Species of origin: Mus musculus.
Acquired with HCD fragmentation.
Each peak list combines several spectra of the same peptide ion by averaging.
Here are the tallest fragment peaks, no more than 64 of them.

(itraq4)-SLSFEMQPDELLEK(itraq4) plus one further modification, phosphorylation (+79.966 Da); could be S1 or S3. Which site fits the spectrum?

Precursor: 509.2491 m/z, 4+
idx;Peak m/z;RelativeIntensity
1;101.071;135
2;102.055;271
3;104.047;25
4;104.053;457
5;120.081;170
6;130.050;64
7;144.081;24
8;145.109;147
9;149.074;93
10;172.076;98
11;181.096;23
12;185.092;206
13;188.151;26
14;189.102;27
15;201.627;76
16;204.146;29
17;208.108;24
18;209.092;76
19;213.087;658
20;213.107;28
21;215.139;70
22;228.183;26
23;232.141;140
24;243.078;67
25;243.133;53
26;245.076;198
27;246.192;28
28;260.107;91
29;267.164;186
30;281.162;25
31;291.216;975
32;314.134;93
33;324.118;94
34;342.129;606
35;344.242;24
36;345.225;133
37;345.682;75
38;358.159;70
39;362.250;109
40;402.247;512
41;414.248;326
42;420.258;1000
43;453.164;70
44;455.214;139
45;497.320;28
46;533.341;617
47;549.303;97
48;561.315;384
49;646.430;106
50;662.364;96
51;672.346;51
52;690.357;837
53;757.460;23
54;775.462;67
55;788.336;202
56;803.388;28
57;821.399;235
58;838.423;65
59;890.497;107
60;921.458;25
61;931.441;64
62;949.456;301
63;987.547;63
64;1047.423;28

S3, not S1, is consistent with b1+ at 232.141 and b2+ at 345.225. S3 is the modified position, so the peptide reads (itraq4)-SLS(ph)FEMQPDELLEK(itraq4).

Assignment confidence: 99%
Ion assignments: imm(Q) (101.071) | imm(E) (102.055) | imm(M) (104.053) | imm(F) (120.081) | intact tag (145.109) | internal PD-CO (185.092) | y2-H2O++ (201.627) | a1+ (204.146) | internal PD (213.087) | internal EL-CO (215.139) | b1+ (232.141) | internal EL (243.133) | internal DE (245.076) | internal MQ (260.107) | y1+ (291.216) | internal PDE-H2O (324.118) | internal PDE (342.129) | b2+ (345.225) | internal DEL (358.159) | y2-H2O+ (402.247) | b3-H3PO4+ (414.248) | y2+ (420.258) | internal PDEL (455.214) | y3+ (533.341) | y8-H2O++ (549.303) | b4-H3PO4+ (561.315) | y4+ (646.430) | b5-H3PO4+ (690.357) | y5-H2O+ (757.460) | y5+ (775.462) | b5+ (788.336) | b6-H3PO4+ (821.399) | y6+ (890.497) | b7-H3PO4+ (949.456) | y7+ (987.547) | b7+ (1047.423)